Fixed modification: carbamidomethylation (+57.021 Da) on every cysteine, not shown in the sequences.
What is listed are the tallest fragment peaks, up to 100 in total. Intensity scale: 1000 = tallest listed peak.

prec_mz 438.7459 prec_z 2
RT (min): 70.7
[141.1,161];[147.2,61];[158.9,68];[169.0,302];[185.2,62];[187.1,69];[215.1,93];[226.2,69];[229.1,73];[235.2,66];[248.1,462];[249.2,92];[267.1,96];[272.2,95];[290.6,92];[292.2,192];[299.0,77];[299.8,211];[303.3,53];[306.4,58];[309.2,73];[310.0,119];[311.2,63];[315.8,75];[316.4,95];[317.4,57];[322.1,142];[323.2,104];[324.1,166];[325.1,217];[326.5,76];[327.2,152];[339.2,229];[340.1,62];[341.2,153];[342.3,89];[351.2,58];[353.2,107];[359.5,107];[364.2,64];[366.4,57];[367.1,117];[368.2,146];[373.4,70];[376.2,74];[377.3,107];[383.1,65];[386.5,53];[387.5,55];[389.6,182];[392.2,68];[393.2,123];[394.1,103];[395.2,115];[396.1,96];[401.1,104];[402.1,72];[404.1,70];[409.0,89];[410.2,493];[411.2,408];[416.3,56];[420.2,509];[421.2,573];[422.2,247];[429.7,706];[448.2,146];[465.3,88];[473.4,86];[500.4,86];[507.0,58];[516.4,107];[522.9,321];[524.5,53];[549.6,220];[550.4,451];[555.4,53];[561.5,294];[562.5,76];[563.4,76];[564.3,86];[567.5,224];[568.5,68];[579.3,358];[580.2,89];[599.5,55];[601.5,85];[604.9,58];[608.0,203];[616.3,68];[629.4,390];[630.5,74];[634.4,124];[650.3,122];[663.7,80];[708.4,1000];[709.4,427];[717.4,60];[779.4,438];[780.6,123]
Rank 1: PAFLAETK
Conf.: 99%
Mods: none
Precursor error: +2.3 ppm
Intensity explained: 29%
Bonds covered: 6 of 7
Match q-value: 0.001
Organism: Myxococcus xanthus
Precursor neutral mass: 875.477 Da
Specificity: one end was not made by the enzyme
Labelled peaks:
- 141.1: a2+
- 147.2: y1+
- 169.0: b2+
- 248.1: y2+
- 377.3: y3+
- 429.7: parent-H2O++
- 448.2: y4+
- 500.4: b5+
- 629.4: b6+
- 630.5: b6+ 13C
- 708.4: y6+
- 709.4: y6+ 13C
- 779.4: y7+
- 780.6: y7+ 13C

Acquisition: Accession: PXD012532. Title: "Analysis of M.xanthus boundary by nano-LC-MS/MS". Sampled organism(s): Myxococcus xanthus DK 1622. Proteomics of Myxococcus xanthus colony boundaries formed between wild-type DK1622 and the incompatible immunity mutant ΔMXAN_0049 on agar plates. Cells from the boundary zone are compared with cells from non-boundary interaction zones (DK1622 against DK1622 and ΔMXAN_0049 against ΔMXAN_0049), with three biological replicates each. Sample details: strain: DK1622; material: colony cells from interaction zone; medium: CTT agar (1.5%); pairing: wild type with wild type (non-boundary); genotype: wild type. Protease for the digest: trypsin. Data were collected with CID fragmentation on LTQ Orbitrap Velos. Fragment tolerance: 0.5 m/z.